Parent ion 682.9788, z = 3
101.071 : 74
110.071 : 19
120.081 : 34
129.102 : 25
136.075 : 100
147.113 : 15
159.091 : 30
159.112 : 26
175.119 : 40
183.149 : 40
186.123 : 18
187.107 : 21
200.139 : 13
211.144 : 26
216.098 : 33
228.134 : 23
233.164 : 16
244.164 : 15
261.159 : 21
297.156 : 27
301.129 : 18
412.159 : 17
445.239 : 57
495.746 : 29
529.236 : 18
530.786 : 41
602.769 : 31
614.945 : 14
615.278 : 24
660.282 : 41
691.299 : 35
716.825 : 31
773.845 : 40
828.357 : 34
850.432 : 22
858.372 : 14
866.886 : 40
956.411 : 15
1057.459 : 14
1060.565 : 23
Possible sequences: {"VSQWNLDFTQHSEQGDR": "99%"}
Molecular formula: C87H127N27O31 | Monoisotopic mass: 2045.9191 Da | Precursor error: -2.2 ppm | Observed mass: 2045.915 Da | Order taken from the database: V1-S2, S12-D16
Explained peaks: 101.071 (Q immonium), 110.071 (H immonium), 120.081 (F immonium), 159.091 (W immonium), 159.112 (a2), 175.119 (y1), 187.107 (b2), 200.139 (internal NL-CO), 216.098 (internal SQ), 228.134 (internal NL), 297.156 (b3-H2O), 301.129 (internal WN), 529.236 (y9²⁺), 602.769 (y10²⁺), 660.282 (y11²⁺), 691.299 (y6), 716.825 (y12²⁺), 773.845 (y13²⁺), 828.357 (y7), 858.372 (y14-NH3²⁺), 866.886 (y14²⁺), 956.411 (y8), 1057.459 (y9)

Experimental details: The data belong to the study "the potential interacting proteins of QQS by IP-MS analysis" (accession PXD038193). The sample under study is from Arabidopsis thaliana. Sample details: material: anthers; time: flower stage 12-15; genotype: QQS overexpression (35S:QQS-Flag); extract: anti-FLAG immunoprecipitation. Proteins were digested with trypsin. Instrument = LTQ; fragmentation = HCD.